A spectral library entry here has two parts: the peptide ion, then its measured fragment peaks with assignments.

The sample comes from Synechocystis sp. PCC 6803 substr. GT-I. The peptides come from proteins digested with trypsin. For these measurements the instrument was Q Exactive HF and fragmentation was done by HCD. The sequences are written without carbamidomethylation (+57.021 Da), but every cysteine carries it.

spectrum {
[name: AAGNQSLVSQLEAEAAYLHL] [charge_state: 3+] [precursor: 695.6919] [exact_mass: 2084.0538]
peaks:
173.092,11 <int. EA-CO>
175.119,11
183.149,14
185.165,14 <int. LV-CO>
197.129,6
198.088,11 <int. QS-H2O>
199.181,9
201.087,20 <int. EA>
201.123,8 <int. SL>
203.139,22
211.145,10
213.160,12 <int. LV>
216.098,29 <int. QS>
219.149,9
227.175,6
235.107,6 <int. AY>
242.150,9 <int. QL>
243.135,21 <int. LE>
247.144,14
251.150,20 <y2-H2O+>
269.161,100 <y2+>
301.187,21
329.182,11 <int. QSL>
346.212,13
371.196,12 <int. QLE>
382.244,26 <y3+>
412.219,9
442.203,14 <b5+>
485.255,7 <int. AYLH>
545.310,30 <y4+>
556.289,10 <y10-H2O++>
588.868,10
601.293,18
607.280,12
616.346,32 <y5+>
619.307,16
625.295,16 <b7-NH3+>
642.321,28 <b7+>
661.747,14
667.751,10
686.393,14
687.381,47 <y6+>
689.766,97
724.362,21 <b8-NH3+>
728.293,25
741.389,32 <b8+>
810.411,12 <b9-H2O+>
816.426,33 <y7+>
828.421,13 <b9+>
887.462,52 <y8+>
899.456,10
928.414,16
938.472,16 <b10-H2O+>
939.459,13 <b10-NH3+>
956.481,24 <b10+>
998.488,11 <y9-H2O+>
1016.507,43 <y9+>
1033.487,10
1091.481,45
1110.599,11
1129.590,20 <y10+>
1162.551,19
1190.549,36
1261.592,9
}
How sure: confident

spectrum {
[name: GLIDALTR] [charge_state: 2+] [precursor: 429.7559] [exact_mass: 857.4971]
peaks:
69.071,2
70.066,3
72.082,4
86.097,100 <imm L/I>
87.056,1
120.081,2
136.076,2
143.118,54 <a2+>
159.092,6
171.113,17 <b2+>
173.129,3
175.119,7 <y1+>
183.113,1
187.144,1 <int. LT-CO>
199.181,2
201.124,10 <int. ID-CO>
204.134,5
209.743,2
215.139,3 <int. LT>
227.103,2
229.118,9 <int. ID>
244.166,2
259.140,3 <y2-NH3+>
276.167,4 <y2+>
284.197,2 <b3+>
298.176,2
300.156,3 <int. IDA>
333.177,1
344.703,1 <y6++>
357.177,1
378.166,1
389.251,6 <y3+>
411.298,1
420.751,1 <p-H2O++>
460.288,28 <y4+>
472.289,1
557.305,1 <y5-H2O+>
558.287,1 <y5-NH3+>
575.315,40 <y5+>
688.399,13 <y6+>
}
How sure: confident